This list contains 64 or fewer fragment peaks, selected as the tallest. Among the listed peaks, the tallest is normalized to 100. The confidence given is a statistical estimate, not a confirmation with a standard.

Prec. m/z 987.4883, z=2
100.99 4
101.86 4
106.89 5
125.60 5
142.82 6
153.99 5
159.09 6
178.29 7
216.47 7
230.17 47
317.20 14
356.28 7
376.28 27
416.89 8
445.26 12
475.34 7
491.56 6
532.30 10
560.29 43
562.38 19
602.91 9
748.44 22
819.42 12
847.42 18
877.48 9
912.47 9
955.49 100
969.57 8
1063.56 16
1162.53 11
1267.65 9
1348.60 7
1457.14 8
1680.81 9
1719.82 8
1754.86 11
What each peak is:
y1+: 376.28
y2+: 475.34
y3+: 562.38
y5+: 748.44
y6+: 877.48
y7+: 1063.56
y9+: 1267.65
b1+: 317.20
b2+: 445.26
b3+: 560.29
b6-CH4SO+: 847.42
b8-CH4SO+: 1162.53
b10-CH4SO+: 1348.60
a3+: 532.30
precursor-CH4SO++: 955.49
imm(W): 159.09
cleaved tag: 230.17
First choice: [+229.1629]-SQDM[+15.9949]GFWEGESVK[+229.1629] (confidence 99%)
Modifications: a TMT 6/10/11-plex tag on the N-terminus, oxidation on M4 and a TMT 6/10/11-plex tag on K13; Calculated mass: 1972.9606 Da; Error: +0.7 ppm; Explained intensity: 73%; Cleavages seen: 10 of 12; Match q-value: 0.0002; Protein: LIM domain and actin binding 1 (LIMA1, A0A8C0PHB9); Protein positions: 727-739; Order taken from the database: G5-F6, G9-E10

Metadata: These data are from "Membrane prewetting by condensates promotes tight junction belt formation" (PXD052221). This one is from Canis lupus familiaris. Conditions of this sample: strain: MDCK-II. Digest: trypsin. The instrument in this experiment was Orbitrap Fusion Lumos.